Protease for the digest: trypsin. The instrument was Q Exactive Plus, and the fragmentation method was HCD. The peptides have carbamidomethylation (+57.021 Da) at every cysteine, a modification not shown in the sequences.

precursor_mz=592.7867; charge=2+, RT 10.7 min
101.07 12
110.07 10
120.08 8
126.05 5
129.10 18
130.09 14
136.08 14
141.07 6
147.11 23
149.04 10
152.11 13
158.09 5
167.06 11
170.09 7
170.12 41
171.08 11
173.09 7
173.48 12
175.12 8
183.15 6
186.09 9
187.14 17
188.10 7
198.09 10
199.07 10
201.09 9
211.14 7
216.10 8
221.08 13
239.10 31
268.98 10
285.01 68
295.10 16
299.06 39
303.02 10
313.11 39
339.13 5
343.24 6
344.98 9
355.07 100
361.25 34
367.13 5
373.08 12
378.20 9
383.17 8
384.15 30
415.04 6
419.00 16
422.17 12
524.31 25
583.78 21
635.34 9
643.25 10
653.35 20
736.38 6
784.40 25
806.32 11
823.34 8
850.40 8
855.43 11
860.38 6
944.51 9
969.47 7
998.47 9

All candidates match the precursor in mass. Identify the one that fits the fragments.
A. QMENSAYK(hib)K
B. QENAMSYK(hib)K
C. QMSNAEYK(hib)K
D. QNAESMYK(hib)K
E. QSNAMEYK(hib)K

E
Matched fragment ions of the b and y series: 3 for A, 3 for B, 4 for C, 3 for D and 8 for E.

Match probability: 90%
Peak labels: y1 (147.11), y2 (361.25), y3 (524.31), y4 (653.35), y5 (784.40), y6 (855.43), y7 (969.47), b2 (216.10), y1-H2O (129.10), y1-NH3 (130.09), y2-H2O (343.24), y4-H2O (635.34), b2-H2O (198.09), b2-NH3 (199.07), b3-NH3 (313.11), b4-H2O (383.17), b4-NH3 (384.15), b6-H2O (643.25), b7-H2O (806.32), a1 (101.07), a2 (188.10), parent-H2O²⁺ (583.78), Imm-Y (136.08)